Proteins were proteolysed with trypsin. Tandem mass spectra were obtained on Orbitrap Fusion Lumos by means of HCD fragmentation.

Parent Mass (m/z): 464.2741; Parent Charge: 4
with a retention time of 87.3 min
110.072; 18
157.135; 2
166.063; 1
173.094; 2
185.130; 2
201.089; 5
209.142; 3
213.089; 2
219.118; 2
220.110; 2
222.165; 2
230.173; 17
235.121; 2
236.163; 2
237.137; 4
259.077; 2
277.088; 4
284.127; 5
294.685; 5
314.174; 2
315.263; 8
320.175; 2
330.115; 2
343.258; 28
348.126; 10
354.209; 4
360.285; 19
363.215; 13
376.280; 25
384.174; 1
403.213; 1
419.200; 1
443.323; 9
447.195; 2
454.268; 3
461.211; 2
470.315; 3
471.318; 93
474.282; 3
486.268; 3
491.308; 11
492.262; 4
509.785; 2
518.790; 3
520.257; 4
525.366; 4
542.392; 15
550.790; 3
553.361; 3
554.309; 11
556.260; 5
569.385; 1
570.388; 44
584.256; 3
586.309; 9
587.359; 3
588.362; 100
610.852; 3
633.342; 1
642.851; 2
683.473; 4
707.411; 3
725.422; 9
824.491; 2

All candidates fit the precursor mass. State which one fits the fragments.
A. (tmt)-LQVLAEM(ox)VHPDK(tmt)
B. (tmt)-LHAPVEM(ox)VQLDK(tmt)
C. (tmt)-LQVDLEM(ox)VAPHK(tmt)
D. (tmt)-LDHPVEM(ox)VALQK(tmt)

Answer: A ((tmt)-LQVLAEM(ox)VHPDK(tmt)). b and y ion matches: 15 for A, 4 for B, 5 for C and 2 for D.

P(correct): 99%
Peak assignments:
y(1): 376.280
y(2): 491.308
y(3): 588.362
y(3)++: 294.685
y(4): 725.422
y(4)++: 363.215
y(5): 824.491
y(6)++: 486.268
y(7)++: 550.790
y(8)++: 586.309
y(9)++: 642.851
b(1): 343.258
b(2): 471.318
b(3): 570.388
b(4): 683.473
y(2)-NH3: 474.282
y(4)-H2O: 707.411
y(4)-H2O++: 354.209
y(6)-CH4SO++: 454.268
y(7)-CH4SO++: 518.790
y(8)-CH4SO++: 554.309
y(9)-CH4SO++: 610.852
b(3)-NH3: 553.361
a(1): 315.263
a(2): 443.323
a(3): 542.392
int(LA-CO): 157.135
int(AE-CO): 173.094
int(LA): 185.130
int(AE): 201.089
int(VH-CO): 209.142
int(PD): 213.089
int(HP): 235.121
int(VH): 237.137
int(EM(ox)-H2O): 259.077
int(EM(ox)): 277.088
int(LAE): 314.174
int(AEM(ox)-H2O): 330.115
int(AEM(ox)): 348.126
int(M(ox)VH): 384.174
int(AEM(ox)V): 447.195
int(LAEM(ox)): 461.211
imm H: 110.072
cleaved tag: 230.173